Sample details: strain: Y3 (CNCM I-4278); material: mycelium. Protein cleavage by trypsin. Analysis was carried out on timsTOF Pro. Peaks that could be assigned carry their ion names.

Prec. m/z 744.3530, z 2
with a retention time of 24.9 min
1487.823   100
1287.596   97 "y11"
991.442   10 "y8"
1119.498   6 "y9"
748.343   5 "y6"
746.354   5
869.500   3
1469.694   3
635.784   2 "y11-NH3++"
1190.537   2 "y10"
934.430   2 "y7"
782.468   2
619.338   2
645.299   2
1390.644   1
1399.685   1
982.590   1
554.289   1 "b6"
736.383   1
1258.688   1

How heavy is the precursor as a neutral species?
(m/z − 1.00728) × 2 = 1486.691 Da.

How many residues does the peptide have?
13 residues in total.

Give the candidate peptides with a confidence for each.
  SLPAQGWTEDEVR, 99%

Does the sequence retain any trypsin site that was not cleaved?
It has none.

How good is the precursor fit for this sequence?
Referenced to the computed m/z of 744.3599, the error is -9.3 ppm.